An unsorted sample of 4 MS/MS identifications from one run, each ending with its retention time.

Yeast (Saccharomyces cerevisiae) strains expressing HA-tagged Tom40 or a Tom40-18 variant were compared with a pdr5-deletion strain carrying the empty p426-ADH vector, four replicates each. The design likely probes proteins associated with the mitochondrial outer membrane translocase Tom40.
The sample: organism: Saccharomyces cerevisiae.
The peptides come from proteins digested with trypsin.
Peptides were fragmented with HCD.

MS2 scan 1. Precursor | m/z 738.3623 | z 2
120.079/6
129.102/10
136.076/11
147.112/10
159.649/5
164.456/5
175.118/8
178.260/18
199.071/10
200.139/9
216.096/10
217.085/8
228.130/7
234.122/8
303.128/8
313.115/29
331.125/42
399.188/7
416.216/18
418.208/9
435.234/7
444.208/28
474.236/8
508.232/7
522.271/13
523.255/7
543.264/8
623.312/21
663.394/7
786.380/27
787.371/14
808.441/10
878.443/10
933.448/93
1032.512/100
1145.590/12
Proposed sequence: DTNIVFYTSPYR
Match probability: 0.99
Peak identities: y1 = 175.118; y3 = 435.234; y4 = 522.271; y5 = 623.312; y6 = 786.380; y7 = 933.448; y8 = 1032.512; y9 = 1145.590; b2 = 217.085; b3 = 331.125; b4 = 444.208; y3-NH3 = 418.208; b2-H2O = 199.071; b3-H2O = 313.115; a3 = 303.128; a4 = 416.216; int TN = 216.096; immonium F = 120.079; immonium Y = 136.076
Eluted at 89.2 min

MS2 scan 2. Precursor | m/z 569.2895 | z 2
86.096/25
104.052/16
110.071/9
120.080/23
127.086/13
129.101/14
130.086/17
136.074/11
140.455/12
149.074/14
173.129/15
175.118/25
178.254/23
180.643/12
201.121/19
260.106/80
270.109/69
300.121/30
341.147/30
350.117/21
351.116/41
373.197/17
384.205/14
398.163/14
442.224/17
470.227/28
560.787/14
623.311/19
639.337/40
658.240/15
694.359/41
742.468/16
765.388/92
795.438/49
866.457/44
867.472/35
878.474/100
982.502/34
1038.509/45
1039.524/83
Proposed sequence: MQIAAEAFTR
Match probability: 0.99
Peak identities: y1 = 175.118; y5 = 623.311; y6 = 694.359; y7 = 765.388; y8 = 878.474; b2 = 260.106; b3 = 373.197; p-NH3++ = 560.787; immonium L/I = 86.096; immonium M = 104.052; immonium F = 120.080
Eluted at 79.5 min

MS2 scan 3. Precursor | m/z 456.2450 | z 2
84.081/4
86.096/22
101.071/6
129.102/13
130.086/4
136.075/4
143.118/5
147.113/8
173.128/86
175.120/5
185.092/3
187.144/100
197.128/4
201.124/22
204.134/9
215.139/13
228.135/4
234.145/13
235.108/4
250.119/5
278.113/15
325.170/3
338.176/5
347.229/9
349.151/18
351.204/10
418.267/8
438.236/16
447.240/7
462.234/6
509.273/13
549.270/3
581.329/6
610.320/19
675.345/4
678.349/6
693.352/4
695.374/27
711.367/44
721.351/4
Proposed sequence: SLTTASFGK
Match probability: 0.99
Peak identities: y1 = 147.113; y2 = 204.134; y3 = 351.204; y4 = 438.236; y5 = 509.273; y6 = 610.320; y7 = 711.367; b2 = 201.124; y1-H2O = 129.102; y1-NH3 = 130.086; y7-H2O = 693.352; a2 = 173.128; p-H2O++ = 447.240; int LT-CO = 187.144; int LT-H2O = 197.128; int LT = 215.139; int SF = 235.108; immonium K-NH3 = 84.081; immonium L/I = 86.096
Eluted at 65.7 min

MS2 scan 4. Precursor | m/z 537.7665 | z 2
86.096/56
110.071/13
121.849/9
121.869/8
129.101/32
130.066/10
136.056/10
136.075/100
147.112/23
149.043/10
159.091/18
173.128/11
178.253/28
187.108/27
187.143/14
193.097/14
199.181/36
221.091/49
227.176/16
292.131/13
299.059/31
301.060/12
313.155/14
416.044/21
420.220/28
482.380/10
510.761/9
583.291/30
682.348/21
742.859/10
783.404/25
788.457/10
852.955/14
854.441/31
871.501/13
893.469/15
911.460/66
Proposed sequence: YGATVYSWK
Match probability: 0.99
Peak identities: y1 = 147.112; y3 = 420.220; y4 = 583.291; y5 = 682.348; y6 = 783.404; y7 = 854.441; y8 = 911.460; b2 = 221.091; b3 = 292.131; y1-H2O = 129.101; y8-H2O = 893.469; a2 = 193.097; immonium Y = 136.075; immonium W = 159.091
Eluted at 77.5 min